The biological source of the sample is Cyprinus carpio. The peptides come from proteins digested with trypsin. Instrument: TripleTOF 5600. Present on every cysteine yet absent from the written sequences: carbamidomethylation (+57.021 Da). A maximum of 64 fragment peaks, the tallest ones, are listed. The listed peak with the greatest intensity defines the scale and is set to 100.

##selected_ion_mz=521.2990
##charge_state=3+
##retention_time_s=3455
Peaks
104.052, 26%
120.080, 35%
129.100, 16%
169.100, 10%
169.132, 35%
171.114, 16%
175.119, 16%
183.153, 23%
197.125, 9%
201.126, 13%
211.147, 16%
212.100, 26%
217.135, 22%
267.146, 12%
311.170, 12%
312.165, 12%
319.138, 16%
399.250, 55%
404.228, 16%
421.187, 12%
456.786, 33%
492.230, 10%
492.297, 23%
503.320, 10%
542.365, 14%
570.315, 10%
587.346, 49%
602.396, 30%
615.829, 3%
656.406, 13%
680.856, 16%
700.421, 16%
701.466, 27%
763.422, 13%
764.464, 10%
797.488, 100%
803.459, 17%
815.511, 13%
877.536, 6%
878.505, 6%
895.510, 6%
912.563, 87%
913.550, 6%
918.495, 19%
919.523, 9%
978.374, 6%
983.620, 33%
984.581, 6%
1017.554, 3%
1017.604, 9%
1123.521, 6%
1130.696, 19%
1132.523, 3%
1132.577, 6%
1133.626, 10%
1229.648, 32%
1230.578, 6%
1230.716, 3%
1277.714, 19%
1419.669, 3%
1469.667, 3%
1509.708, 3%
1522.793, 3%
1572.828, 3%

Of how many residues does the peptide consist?
The peptide has 14 residues.

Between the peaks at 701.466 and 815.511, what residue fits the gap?
The gap comes to 114.045. The residue that fits is asparagine (N), residue mass 114.043.

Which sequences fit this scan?
LGNFFAPNVVSLKR [0.99]

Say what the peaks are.
y7-H2O = 797.488, y8 = 912.563, y7-H2O++ = 399.250, immonium F = 120.080, y8++ = 456.786, y5 = 602.396, y6 = 701.466, y9++ = 492.297, b2 = 171.114, y1 = 175.119, GNF internal = 319.138, SL internal = 201.126, y7 = 815.511, b3-H2O = 267.146, PNV internal = 311.170

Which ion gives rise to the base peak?
For m/z 797.488, the assignment is y7-H2O: the last 7 residues (NVVSLKR), charge 1+ after loss of water.

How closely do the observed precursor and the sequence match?
The m/z calculates to 521.2998, so the error is -1.6 ppm.